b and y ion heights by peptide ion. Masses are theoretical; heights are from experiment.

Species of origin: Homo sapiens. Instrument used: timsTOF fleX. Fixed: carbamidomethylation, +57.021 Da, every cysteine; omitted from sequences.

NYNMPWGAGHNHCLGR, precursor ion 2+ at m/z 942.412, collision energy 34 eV
934.388[999] b8
950.437[492] y8
1021.474[805] y9
1264.575[597] y11
1361.628[656] y12
1379.570[134] b12

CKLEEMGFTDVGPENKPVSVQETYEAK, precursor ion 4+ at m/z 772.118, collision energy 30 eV
347.193[211] y3
396.175[511] b6^2
402.217[229] b3
434.706[269] y7^2
498.220[363] b8^2
510.256[430] y4
527.756[475] y9^2
531.260[376] b4
548.744[390] b9^2
606.257[999] b10^2
611.304[260] y5
625.817[215] y11^2
655.791[372] b11^2
660.302[264] b5
684.302[430] b12^2
732.828[291] b13^2
740.346[305] y6
746.886[376] y13^2
791.343[340] b6
811.407[282] y14^2
848.364[296] b7
859.933[640] y15^2
868.405[412] y7
888.444[556] y16^2
937.978[376] y17^2
967.473[251] y8
995.432[170] b8
995.492[220] y18^2
1016.479[300] b18^2
1046.016[188] y19^2
1054.505[157] y9
1059.995[340] b19^2
1096.480[251] b9
1109.530[340] b20^2
1148.061[367] y21^2
1211.507[148] b10
1250.626[152] y11
1310.576[184] b11
1367.597[322] b12
1492.764[215] y13

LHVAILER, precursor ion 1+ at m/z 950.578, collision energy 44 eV
350.219[999] b3
421.256[919] b4
530.330[976] y4
647.424[471] b6
776.466[666] b7

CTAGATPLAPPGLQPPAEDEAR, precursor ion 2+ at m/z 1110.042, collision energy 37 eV
375.199[455] y3
461.181[999] b5
562.229[444] b6
619.268[555] y5
659.282[655] b7
843.403[522] b9
884.411[577] y8
1012.469[544] y9
1376.680[444] y13
1447.718[466] y14